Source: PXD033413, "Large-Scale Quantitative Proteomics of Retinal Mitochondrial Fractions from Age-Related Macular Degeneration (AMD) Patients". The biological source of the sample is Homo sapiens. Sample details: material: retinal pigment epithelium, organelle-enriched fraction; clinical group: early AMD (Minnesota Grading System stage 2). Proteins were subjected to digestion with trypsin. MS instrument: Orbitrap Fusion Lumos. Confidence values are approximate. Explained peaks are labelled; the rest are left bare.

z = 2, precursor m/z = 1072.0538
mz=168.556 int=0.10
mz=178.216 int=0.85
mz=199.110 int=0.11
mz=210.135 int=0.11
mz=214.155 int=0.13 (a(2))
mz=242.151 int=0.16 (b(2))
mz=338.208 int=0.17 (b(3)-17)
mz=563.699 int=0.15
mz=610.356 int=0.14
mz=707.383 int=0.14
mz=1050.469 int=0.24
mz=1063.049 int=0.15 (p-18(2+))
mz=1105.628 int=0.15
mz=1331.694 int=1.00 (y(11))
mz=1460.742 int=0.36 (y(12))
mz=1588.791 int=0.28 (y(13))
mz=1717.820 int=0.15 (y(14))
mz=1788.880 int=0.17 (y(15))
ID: QLLAEQEPEVQEVSQLFR, 90%
Modified residues: none
Calculated monoisotopic mass: 2142.0957 Da
Explained intensity: 56%
From protein: Protein RD3 (RD3, Q7Z3Z2)
Protein positions: 102-119
Observed mass: 2142.093 Da
Order not shown by the fragments: Q1-L2, P8-R18